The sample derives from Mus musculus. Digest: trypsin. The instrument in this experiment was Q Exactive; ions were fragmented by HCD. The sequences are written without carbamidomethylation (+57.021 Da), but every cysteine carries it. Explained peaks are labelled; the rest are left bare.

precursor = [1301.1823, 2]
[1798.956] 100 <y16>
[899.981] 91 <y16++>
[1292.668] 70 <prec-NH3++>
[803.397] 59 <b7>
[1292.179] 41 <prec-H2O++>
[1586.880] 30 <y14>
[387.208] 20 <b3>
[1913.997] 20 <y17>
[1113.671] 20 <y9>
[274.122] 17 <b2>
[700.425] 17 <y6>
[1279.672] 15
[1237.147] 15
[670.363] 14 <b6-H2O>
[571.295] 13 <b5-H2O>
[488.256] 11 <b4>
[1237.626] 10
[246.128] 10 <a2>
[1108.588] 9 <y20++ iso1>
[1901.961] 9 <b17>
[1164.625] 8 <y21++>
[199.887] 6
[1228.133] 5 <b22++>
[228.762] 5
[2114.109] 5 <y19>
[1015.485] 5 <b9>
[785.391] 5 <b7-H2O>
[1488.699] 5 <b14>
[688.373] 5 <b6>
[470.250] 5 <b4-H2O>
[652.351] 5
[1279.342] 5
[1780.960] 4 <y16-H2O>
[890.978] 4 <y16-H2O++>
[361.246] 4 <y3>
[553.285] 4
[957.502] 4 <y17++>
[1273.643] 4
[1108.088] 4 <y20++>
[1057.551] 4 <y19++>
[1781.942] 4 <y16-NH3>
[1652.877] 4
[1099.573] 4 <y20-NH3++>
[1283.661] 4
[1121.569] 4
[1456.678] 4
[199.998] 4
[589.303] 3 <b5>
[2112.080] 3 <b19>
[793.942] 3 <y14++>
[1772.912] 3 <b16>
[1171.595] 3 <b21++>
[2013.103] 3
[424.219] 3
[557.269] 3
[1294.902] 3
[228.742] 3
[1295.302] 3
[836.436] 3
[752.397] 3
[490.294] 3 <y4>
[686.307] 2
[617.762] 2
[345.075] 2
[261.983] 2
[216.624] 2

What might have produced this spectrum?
{"CLLTTVDPDTGISDRKEPLETLK": "99%"}

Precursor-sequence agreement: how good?
From the calculated m/z, 1301.1756, an error of +5.1 ppm follows.